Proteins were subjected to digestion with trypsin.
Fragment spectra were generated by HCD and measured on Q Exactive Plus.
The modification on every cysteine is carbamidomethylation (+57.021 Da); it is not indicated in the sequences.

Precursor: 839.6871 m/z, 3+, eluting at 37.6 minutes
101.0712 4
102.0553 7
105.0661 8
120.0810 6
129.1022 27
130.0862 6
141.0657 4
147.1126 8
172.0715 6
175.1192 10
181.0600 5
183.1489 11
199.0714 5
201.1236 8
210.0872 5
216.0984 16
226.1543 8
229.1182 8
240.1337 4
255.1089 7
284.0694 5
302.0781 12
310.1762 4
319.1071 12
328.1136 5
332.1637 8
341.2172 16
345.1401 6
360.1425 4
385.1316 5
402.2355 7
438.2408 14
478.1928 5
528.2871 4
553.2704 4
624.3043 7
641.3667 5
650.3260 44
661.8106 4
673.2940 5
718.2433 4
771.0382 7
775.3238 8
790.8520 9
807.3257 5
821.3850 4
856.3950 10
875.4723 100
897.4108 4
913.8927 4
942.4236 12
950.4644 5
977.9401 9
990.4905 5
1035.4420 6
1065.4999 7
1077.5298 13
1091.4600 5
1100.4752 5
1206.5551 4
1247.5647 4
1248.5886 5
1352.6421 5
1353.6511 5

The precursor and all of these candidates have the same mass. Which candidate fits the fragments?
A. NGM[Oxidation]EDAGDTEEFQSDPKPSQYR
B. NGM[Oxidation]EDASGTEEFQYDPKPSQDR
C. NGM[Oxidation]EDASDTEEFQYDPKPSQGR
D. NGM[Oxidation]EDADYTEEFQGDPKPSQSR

A = NGM[Oxidation]EDAGDTEEFQSDPKPSQYR. Matched b and y ion counts: 14 for A, 7 for B, 6 for C and 6 for D.

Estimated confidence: 99%
Fragment matches: 875.47 = y7; 650.33 = y5; 216.10 = internal QS; 438.24 = y7^2; 1077.53 = y9; 302.08 = b3-17; 942.42 = y16^2; 319.11 = b3; 175.12 = y1; 856.40 = y14^2; 977.94 = y17^2; 226.15 = internal PK; 102.06 = immonium E; 255.11 = b3-64; 172.07 = b2; 1035.44 = y18^2; 120.08 = immonium F; 345.14 = internal AGDT; 1353.65 = y11 13C; 990.49 = y8; 478.19 = internal FQSD; 1352.64 = y11; 1091.46 = y19-17^2; 360.14 = internal TEE; 553.27 = y4; 101.07 = immonium Q